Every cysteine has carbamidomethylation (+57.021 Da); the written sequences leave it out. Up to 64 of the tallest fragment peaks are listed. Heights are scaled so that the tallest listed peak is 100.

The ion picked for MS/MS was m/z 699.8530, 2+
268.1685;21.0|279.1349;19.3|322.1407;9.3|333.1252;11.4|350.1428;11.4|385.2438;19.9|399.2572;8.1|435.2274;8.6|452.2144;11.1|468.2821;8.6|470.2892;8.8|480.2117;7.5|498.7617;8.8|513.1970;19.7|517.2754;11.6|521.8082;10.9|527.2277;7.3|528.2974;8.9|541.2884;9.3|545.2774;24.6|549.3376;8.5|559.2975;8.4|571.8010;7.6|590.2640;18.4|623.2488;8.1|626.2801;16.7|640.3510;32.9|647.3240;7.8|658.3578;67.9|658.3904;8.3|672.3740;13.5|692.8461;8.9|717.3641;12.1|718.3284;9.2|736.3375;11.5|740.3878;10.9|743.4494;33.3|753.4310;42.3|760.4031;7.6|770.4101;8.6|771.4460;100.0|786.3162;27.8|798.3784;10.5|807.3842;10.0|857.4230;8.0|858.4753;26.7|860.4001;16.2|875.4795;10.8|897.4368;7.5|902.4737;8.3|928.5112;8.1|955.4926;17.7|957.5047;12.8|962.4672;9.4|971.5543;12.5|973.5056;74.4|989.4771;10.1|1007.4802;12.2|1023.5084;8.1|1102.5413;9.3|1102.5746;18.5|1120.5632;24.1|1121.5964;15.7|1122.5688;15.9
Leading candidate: ATLVCLISDFYP
Chance of being right: 99%
Other contenders: none
Mods: only the fixed ones
Error: +1.0 ppm
Intensity explained: 51%
Observed mass: 1397.691 Da
Cleavage: one end was not made by the enzyme
Order not shown by the fragments: A1-V4, Y11-P12
Fragment assignments: {"b7": 771.45, "b9": 973.51, "b6": 658.36, "b7-H2O": 753.43, "a7": 743.45, "b6-H2O": 640.35, "b8": 858.48, "b5": 545.28, "b10": 1120.56, "b3-H2O": 268.17, "b4": 385.24, "SDFY internal": 513.20, "y2": 279.13, "b10-H2O": 1102.57, "b9-H2O": 955.49}

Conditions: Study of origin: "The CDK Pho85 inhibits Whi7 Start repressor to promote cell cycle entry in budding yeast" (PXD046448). Source species: Saccharomyces cerevisiae. Sample details: genotype: wild type. The digest was prepared with trypsin.